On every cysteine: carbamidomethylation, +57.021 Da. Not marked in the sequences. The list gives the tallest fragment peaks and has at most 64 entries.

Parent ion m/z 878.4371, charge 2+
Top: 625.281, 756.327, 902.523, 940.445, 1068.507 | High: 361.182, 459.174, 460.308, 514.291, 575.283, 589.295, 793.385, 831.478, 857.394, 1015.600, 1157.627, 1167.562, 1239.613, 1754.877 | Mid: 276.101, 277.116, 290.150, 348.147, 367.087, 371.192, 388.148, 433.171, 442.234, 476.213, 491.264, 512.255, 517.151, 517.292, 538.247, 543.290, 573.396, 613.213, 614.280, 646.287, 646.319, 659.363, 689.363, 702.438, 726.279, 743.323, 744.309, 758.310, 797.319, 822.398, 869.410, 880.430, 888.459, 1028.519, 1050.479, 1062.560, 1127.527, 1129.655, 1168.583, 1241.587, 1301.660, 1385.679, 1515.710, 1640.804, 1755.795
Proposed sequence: LQEFAVQALMSFEDK
Estimated confidence: 99%
Could also be: none
Modifications: none | Molecular formula: C79H122N18O25S | Theoretical neutral mass: 1754.8549 Da | Mass error: +2.7 ppm | Explained intensity: 32% | Backbone bonds with an ion: 8 of 14 | Protein: Cation channel sperm-associated protein 2 (Catsper2, A2ARP9) | Measured neutral mass: 1754.860 Da
Labelled peaks:
538.25 y4
625.28 y5
756.33 y6
869.41 y7
940.45 y8
1068.51 y9
1167.56 y10
1385.68 y12
371.19 b3
589.30 b5
1050.48 y9-H2O
575.28 y10-H2O^2
476.21 internal QEFA

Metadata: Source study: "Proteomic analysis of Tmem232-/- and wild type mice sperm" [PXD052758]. The sample is from Mus musculus. Sample details: material: sperm from caudal epididymis; time: 8 weeks old; multiplexed genotypes: Tmem232 knockout and wild type. Proteins were digested with trypsin. The peptides were measured on timsTOF Pro. Note that fragments of known charge are reported as if singly charged.